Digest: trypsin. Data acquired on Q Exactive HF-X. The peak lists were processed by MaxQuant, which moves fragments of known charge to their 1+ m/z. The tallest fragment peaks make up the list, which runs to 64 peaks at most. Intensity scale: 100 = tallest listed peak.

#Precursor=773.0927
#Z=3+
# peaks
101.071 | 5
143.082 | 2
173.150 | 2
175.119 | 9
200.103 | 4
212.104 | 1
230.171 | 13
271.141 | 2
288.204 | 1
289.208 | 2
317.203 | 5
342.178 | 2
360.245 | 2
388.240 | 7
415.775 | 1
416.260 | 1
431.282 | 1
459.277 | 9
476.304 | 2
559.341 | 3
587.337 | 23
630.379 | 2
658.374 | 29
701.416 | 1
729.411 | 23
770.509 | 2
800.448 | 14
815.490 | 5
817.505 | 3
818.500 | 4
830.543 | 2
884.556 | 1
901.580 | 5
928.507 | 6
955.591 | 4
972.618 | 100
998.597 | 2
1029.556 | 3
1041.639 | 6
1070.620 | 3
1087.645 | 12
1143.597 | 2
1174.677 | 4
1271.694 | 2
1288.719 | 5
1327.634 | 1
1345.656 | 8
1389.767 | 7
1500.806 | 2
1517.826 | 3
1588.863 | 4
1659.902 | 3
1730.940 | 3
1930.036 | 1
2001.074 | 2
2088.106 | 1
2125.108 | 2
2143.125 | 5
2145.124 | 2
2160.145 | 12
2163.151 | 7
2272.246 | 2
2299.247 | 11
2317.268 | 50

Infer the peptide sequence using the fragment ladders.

The precursor, m/z 773.0927 with charge state 3+, has neutral mass 2316.256 Da.

Beginning at water plus a proton (19.018), read the y ions from the C-terminus:
y1 175.119: +156.101 = R
y2 288.204: +113.085 = L/I
y3 416.260: +128.056 = Q
y5 830.543: +414.283 = a gap (could be G + K(+229.16), in either order)
y6 901.580: +71.037 = A
y7 972.618: +71.038 = A
y8 1087.645: +115.027 = a mass that would fit D
y9 1174.677: +87.032 = S
y10 1288.719: +114.042 = N
y11 1389.767: +101.048 = T
y12 1517.826: +128.059 = Q
y13 1588.863: +71.037 = A
y14 1659.902: +71.039 = A
y15 1730.940: +71.038 = A
y17 1930.036: +199.096 = a gap (could be A + Q, in either order)
y18 2001.074: +71.038 = A
Subtract the last y ion from the whole peptide (MH+): 316.19 = S with the terminal +229.16

The b-ion series, read from the N-terminus, with a start of 1.007 (one proton):
b1 317.203: +316.196 = S with the terminal +229.16
b2 388.240: +71.037 = A
b3 459.277: +71.037 = A
b4 587.337: +128.060 = Q
b5 658.374: +71.037 = A
b6 729.411: +71.037 = A
b7 800.448: +71.037 = A
b8 928.507: +128.059 = Q
b9 1029.556: +101.049 = T
b10 1143.597: +114.041 = N
b12 1345.656: +202.059 = a gap (could be A + M, or D + S, in either order)

Combined: (tmt)-SAAQAAAQTNS[115.027]AA[414.283]QLR. These steps give only the mass of each gap. I and L are not distinguished.

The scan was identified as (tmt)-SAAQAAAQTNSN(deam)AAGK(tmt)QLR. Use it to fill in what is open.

- N(deam): calculated 115.027, observed 115.027
- GK(tmt): calculated 414.279, observed 414.283
The peptide's calculated mass is 2316.255 Da.

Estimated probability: 99%
Identified fragments: 972.618 y7; 2317.268 prec; 658.374 b5; 587.337 b4; 729.411 b6; 800.448 b7; 230.171 tag ion; 1087.645 y8; 175.119 y1; 459.277 b3; 1345.656 b12; 388.240 b2; 1389.767 y11; 928.507 b8; 901.580 y6; 1288.719 y10; 317.203 b1; 101.071 imm Q; 955.591 y7-NH3; 1174.677 y9; 1588.863 y13; 200.103 AQ internal; 1517.826 y12; 1070.620 y8-NH3; 1730.940 y15; 559.341 a4; 1659.902 y14; 1029.556 b9; 360.245 a2; 271.141 AAQ internal; 1500.806 y12-NH3; 630.379 a5; 1271.694 y10-NH3; 289.208 a1; 2001.074 y18; 830.543 y5; 143.082 AA internal; 1143.597 b10; 342.178 AAQA internal; 1930.036 y17; 431.282 a3; 288.204 y2; 416.260 y3; 415.775 y5++; 884.556 y6-NH3; 701.416 a6